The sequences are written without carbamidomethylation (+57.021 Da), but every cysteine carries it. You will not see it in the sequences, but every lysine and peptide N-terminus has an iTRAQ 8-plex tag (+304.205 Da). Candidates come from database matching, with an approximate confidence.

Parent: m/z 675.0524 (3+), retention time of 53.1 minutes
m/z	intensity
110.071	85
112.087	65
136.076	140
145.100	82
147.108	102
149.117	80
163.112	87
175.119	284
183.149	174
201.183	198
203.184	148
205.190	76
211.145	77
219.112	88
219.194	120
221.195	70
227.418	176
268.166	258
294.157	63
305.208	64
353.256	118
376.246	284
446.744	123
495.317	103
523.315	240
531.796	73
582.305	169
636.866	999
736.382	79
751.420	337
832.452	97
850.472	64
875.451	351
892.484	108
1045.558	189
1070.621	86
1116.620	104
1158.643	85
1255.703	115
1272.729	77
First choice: AFIDPLGLPGRPFYR
Certainty: 99%
Modifications: only the fixed ones
Chemical formula: C90[13C]7H147N24[15N]O22
Precursor error: -0.2 ppm
Share of listed intensity explained: 68%
Cleavages seen: 7 of 14
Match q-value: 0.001
Observed mass: 2022.135 Da
Residues whose order the peaks leave open: I3-D4, P5-L6, G7-L8, P9-R11, P12-Y14
Fragment matches: 175.119 y1 | 582.305 y4 | 892.484 y7 | 446.744 y7++ | 531.796 y9++ | 1272.729 y11 | 636.866 y11++ | 376.246 b1 | 523.315 b2 | 751.420 b4 | 875.451 y7-NH3 | 1045.558 y9-NH3 | 1158.643 y10-NH3 | 1255.703 y11-NH3 | 495.317 a2 | 183.149 internal PL-CO | 211.145 internal PL | 268.166 internal PLG | 112.087 immonium R-NH3 | 136.076 immonium Y

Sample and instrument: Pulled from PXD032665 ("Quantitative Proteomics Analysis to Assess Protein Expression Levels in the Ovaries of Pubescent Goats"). This sample is of Capra hircus origin. Sample conditions: strain: Anhui white goat; material: ovary; itraq mix: prepubertal and pubertal ovaries. For digestion, trypsin was used. Spectra from Q Exactive HF.